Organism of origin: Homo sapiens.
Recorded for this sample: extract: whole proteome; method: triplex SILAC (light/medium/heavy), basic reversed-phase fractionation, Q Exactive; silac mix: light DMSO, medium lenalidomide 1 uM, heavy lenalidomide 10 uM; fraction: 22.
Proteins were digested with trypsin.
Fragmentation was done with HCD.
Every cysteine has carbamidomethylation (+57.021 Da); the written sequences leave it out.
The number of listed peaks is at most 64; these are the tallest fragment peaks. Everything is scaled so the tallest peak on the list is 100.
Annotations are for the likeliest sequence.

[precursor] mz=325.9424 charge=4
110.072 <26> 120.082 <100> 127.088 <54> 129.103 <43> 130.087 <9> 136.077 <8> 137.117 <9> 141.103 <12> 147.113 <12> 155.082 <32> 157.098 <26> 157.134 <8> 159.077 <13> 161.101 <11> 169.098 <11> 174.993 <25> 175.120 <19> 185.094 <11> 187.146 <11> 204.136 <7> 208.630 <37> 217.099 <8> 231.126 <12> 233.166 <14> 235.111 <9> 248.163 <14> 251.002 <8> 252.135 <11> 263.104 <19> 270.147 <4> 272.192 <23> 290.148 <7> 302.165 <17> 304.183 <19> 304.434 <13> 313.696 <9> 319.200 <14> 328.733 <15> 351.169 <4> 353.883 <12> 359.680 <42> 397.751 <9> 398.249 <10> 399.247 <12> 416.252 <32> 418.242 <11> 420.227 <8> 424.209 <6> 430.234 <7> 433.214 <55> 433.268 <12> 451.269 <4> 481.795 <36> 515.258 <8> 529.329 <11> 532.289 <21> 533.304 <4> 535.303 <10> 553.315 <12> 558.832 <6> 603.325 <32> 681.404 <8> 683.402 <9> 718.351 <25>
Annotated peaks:
  147.113 y(1)
  248.163 y(2)
  319.200 y(3)
  416.252 y(4)
  208.630 y(4)^2
  553.315 y(5)
  681.404 y(6)
  397.751 y(7)^2
  433.268 y(8)^2
  481.795 y(9)^2
  353.883 y(10)^3
  558.832 y(11)^2
  304.183 y(12)^4
  185.094 b(2)
  129.103 y(1)-H2O
  130.087 y(1)-NH3
  398.249 y(4)-H2O
  535.303 y(5)-H2O
  157.098 a(2)
  252.135 int. PGP
  270.147 int. PAT
  420.227 int. PGPPA
  110.072 imm(H)
  304.434 y(12)^4 M+1
Sequence: SPGPPALKHPATK [99%]
Elemental formula: C59H97N17O16 | Precursor error: +8.1 ppm | Cleavages seen: 12 of 12 | Source protein: Interferon regulatory factor 2-binding protein 1 (IRF2BP1, Q8IU81) | Position in protein: 66-78 | Protein's organism: Homo sapiens | Neutral mass: 1299.740 Da | Residues the ladder does not order: none